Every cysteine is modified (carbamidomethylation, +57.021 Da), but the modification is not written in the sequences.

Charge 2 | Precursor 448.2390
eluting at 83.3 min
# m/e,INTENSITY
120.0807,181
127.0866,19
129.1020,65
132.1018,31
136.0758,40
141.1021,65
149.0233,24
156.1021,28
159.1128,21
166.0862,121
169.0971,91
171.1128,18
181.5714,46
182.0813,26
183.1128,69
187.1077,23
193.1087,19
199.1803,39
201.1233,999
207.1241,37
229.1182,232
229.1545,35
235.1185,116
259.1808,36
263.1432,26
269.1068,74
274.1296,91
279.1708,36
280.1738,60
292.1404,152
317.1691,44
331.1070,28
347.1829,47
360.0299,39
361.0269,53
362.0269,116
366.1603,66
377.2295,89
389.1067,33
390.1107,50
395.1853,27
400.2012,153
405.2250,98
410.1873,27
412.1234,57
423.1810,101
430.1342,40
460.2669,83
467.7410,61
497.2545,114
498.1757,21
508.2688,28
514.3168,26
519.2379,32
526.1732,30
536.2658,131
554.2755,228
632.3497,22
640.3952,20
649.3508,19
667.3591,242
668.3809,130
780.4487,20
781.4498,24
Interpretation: DLLGPHML
Certainty: 99%
Modifications: none; Monoisotopic mass: 894.4633 Da; Precursor error: +0.1 ppm; Intensity explained: 54%; Cleavages seen: 7 of 7; Specificity: one end was not made by the enzyme
Peak identities: 132.1018 is y1 | 171.1128 is LG internal | 201.1233 is a2 | 207.1241 is PH-CO internal | 229.1182 is b2 | 235.1185 is PH internal | 263.1432 is y2 | 269.1068 is HM internal | 292.1404 is GPH internal | 317.1691 is b6++ | 366.1603 is PHM internal | 400.2012 is y3 | 405.2250 is LGPH internal | 423.1810 is GPHM internal | 497.2545 is y4 | 554.2755 is y5 | 667.3591 is y6 | 780.4487 is y7

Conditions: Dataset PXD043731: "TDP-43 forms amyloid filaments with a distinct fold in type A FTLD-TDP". Sample origin: Homo sapiens. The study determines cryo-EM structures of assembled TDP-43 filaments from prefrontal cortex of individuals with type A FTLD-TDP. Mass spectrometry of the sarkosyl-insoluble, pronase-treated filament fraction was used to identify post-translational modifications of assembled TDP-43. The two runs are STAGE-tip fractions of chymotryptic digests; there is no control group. Protein cleavage by chymotrypsin. Fragmentation: HCD; instrument: Orbitrap Eclipse.